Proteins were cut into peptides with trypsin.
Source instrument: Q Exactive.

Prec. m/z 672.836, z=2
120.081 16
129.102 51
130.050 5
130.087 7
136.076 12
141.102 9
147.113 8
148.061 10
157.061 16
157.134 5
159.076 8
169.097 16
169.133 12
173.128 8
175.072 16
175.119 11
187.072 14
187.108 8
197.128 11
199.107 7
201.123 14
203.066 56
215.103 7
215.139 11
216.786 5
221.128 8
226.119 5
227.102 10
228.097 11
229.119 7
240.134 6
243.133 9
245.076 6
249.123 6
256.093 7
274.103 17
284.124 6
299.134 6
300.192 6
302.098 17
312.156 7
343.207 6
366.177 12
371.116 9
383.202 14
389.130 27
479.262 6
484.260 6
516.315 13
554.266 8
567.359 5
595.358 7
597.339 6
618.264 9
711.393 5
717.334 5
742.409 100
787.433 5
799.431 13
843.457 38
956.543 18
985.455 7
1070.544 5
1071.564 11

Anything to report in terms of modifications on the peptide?
No modifications to list.

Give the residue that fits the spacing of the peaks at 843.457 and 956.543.
Here the gap is 113.086, a match for leucine or isoleucine (L/I) with its residue mass of 113.084.

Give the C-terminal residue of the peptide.
Glutamate, symbol E.

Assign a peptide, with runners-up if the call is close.
SDADLTPERIVE
ID confidence: 0.99
Other candidates: nothing close

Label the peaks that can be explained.
y1-H2O 130.050; y1 148.061; int(DA-CO) 159.076; a2 175.072; int(DA) 187.072; int(LT-H2O) 197.128; int(TP) 199.107; b2 203.066; int(LT) 215.139; int(PE) 227.102; y2-H2O 229.119; b3-H2O 256.093; b3 274.103; int(DAD) 302.098; b4-H2O 371.116; int(PER) 383.202; b4 389.130; y4 516.315; int(PERIV) 595.358; y6 742.409; y7 843.457; y8 956.543; b9 985.455; y9 1071.564